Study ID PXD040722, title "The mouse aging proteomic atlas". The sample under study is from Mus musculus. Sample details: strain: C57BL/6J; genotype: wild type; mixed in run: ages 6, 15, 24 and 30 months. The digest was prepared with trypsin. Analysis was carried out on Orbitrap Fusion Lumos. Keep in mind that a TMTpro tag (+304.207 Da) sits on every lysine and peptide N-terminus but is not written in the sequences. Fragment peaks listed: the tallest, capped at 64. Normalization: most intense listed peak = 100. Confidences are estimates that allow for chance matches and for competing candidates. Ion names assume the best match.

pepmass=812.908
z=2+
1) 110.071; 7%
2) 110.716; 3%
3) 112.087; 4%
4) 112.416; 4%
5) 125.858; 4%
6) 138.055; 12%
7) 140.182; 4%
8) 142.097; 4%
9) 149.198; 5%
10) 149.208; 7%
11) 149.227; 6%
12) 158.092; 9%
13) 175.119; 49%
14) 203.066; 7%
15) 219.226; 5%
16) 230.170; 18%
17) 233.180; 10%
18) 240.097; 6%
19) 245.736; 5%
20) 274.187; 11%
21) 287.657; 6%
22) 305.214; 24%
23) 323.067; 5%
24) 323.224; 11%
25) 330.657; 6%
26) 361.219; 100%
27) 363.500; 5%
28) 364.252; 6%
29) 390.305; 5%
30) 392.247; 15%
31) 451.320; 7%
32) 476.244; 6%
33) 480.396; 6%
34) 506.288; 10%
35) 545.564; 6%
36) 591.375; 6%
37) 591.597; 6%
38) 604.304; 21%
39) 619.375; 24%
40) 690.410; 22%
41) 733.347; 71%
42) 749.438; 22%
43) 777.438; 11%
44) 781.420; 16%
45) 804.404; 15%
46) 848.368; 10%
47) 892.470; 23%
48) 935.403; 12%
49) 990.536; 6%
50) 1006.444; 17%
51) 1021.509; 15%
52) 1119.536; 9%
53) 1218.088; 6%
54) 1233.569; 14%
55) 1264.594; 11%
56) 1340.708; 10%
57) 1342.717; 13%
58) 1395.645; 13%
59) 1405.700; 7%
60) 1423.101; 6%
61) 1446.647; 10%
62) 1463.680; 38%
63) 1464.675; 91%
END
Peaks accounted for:
y1+ 175.12
y2+ 274.19
y3+ 361.22
y4+ 476.24
y5+ 604.30
y6+ 733.35
y7+ 848.37
y8+ 935.40
y9+ 1006.44
y10+ 1119.54
y11+ 1233.57
b1+ 392.25
b2+ 506.29
b3+ 619.38
b4+ 690.41
b5+ 777.44
b6+ 892.47
b7+ 1021.51
b9+ 1264.59
y1-NH3+ 158.09
a1+ 364.25
a3+ 591.38
int. SD 203.07
imm R-NH3 112.09
whole tag 305.21
Proposed peptide: SNLASDEQDSVR - 99%
Modified residues: only the fixed ones; Elemental formula: C59[13C]7H110N18[15N]2O27; Theoretical neutral mass: 1623.8025 Da; Intensity explained: 55%; Bonds covered: 11 of 11; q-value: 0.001; From protein: Serine/threonine-protein phosphatase 2A 65 kDa regulatory subunit A alpha isoform (Ppp2r1a, Q76MZ3); Residues: 210-221; Taxon: Mus musculus; Neutral mass: 1623.801 Da; Specificity: one end was not made by the enzyme; Order not fixed by the main ion series: none